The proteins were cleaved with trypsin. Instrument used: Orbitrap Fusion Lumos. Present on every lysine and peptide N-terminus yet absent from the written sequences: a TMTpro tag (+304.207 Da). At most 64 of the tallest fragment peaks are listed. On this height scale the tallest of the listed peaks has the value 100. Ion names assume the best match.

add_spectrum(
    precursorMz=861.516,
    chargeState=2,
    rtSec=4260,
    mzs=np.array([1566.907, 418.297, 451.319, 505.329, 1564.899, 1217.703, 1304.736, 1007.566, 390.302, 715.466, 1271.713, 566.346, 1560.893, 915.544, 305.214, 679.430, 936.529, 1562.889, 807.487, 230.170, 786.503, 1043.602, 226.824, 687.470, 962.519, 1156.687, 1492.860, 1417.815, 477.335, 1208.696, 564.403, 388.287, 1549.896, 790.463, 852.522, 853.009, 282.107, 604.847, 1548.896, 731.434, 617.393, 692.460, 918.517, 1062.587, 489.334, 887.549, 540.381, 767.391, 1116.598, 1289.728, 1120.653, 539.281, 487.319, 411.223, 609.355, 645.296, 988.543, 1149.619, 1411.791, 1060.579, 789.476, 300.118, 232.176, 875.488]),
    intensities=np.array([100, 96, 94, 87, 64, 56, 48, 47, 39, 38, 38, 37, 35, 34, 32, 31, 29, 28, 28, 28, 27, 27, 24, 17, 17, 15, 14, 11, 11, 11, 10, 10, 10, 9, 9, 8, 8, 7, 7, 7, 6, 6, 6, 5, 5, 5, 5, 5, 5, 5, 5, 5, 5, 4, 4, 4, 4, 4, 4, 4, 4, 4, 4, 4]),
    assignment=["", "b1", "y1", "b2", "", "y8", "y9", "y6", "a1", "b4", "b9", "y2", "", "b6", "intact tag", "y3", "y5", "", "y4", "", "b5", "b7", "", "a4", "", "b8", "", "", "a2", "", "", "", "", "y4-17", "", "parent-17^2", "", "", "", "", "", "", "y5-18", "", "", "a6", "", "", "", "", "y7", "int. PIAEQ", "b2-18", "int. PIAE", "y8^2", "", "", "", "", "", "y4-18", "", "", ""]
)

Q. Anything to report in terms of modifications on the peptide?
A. No modifications to list.

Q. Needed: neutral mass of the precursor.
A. Mass (neutral) 1721.017 Da, computed as (m/z − 1.00728) × 2.

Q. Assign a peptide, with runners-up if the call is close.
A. LSPIAEQLDK, almost certain
Probable second peptide in the scan: LAQNSGSPDSIPGSFQQIK, charge 3, m/z 861.47; its peaks: 489.334 [b2]; 564.403 [y2]; 617.393 [b3]; 692.460 [y3]; 731.434 [b4]; 875.488 [b6]; 962.519 [b7]; 1208.696 [y8]